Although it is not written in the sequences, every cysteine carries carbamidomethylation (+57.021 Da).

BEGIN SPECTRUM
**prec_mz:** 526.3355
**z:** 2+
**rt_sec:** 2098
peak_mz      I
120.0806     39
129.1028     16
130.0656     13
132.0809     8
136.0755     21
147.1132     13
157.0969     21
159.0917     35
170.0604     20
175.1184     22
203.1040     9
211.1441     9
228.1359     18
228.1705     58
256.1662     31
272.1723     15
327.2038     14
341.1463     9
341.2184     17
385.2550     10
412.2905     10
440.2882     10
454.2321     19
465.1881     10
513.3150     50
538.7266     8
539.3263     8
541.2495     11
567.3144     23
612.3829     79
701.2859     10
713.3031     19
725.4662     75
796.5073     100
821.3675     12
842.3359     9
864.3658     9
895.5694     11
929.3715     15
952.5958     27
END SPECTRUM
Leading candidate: VGVALVQLPR [99%]
Modifications: none
Molecular formula: C48H86N14O12
Precursor mass error: +1.4 ppm
Explained intensity: 65%
Cleavages seen: 9 of 9
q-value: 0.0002
Protein match: B-box and SPRY domain containing (BSPRY, F6SYN3)
Stretches of unproven order: none
Ions assigned: {"a2": 129.1028, "b2": 157.0969, "y1": 175.1184, "int(LP)": 211.1441, "int(VQ)": 228.1359, "a3": 228.1705, "b3": 256.1662, "y2": 272.1723, "b4": 327.2038, "int(LVQ)": 341.2184, "y3": 385.2550, "a5": 412.2905, "b5": 440.2882, "y4": 513.3150, "y5": 612.3829, "y6": 725.4662, "y7": 796.5073, "y8": 895.5694, "y9": 952.5958}

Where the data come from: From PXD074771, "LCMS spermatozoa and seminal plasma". The sample under study is from Equus caballus. Recorded for this sample: material: seminal plasma. The sample was digested using trypsin. Fragmentation: HCD; instrument: Q Exactive HF.